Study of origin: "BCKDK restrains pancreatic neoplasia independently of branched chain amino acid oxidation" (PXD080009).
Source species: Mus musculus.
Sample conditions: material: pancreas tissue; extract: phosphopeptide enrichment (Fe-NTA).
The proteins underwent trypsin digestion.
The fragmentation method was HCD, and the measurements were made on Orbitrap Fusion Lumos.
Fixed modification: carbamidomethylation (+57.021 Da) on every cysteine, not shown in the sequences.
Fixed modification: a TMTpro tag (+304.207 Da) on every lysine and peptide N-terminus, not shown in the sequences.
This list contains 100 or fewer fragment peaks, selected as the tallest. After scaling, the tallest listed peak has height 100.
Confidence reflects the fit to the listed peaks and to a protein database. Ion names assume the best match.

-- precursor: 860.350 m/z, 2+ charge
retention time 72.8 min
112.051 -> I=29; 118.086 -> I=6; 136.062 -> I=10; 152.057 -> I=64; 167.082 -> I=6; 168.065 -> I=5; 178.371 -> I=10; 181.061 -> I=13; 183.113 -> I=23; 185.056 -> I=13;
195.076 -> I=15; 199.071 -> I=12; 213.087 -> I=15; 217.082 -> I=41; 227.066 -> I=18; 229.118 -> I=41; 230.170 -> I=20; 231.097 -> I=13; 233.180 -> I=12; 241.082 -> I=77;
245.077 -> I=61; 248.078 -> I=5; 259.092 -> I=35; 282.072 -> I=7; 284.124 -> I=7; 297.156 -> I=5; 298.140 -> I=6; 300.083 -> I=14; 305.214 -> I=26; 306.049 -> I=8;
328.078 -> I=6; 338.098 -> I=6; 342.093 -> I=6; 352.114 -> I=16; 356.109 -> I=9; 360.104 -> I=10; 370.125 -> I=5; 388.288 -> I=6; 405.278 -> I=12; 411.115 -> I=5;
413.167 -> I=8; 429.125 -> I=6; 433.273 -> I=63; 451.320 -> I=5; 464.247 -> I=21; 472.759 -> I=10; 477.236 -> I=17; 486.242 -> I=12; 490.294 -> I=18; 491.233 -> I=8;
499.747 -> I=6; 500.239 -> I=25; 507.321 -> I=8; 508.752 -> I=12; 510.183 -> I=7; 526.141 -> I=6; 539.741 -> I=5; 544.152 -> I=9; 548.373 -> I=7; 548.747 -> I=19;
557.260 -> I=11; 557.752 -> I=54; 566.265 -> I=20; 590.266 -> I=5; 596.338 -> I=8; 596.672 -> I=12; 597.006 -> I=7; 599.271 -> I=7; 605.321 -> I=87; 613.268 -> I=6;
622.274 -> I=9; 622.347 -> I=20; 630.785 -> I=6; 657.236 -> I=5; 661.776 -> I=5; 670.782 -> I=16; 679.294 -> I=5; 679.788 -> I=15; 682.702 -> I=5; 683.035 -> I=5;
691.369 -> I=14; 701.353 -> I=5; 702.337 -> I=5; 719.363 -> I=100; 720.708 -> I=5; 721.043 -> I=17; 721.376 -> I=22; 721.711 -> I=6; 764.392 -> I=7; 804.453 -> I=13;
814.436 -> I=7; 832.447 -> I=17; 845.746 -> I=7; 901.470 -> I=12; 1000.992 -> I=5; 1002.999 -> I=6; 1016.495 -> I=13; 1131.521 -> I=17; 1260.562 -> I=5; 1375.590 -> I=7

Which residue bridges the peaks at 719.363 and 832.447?
The spacing of 113.084 matches leucine or isoleucine (L/I), whose residue mass is 113.084.

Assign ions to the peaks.
118.086 y1
433.273 b1
490.294 b2
605.321 b3
719.363 b4
832.447 b5
229.118 y2-H2O
701.353 b4-H2O
702.337 b4-NH3
814.436 b5-H2O
901.470 b6-H3PO4
1016.495 b7-H3PO4
1131.521 b8-H3PO4
1260.562 b9-H3PO4
1375.590 b10-H3PO4
405.278 a1
691.369 a4
804.453 a5
342.093 int. DDE-H2O
360.104 int. DDE
305.214 cleaved tag

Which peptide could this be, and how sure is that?
- QGDNIS[+79.9663]DDEDEV: 99%

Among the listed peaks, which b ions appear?
b1, b2, b3, b4 and b5.

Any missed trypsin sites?
No missed cleavages.

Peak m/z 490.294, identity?
m/z 490.294: b2, the first 2 residues (QG), charge 1+.

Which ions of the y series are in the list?
y1.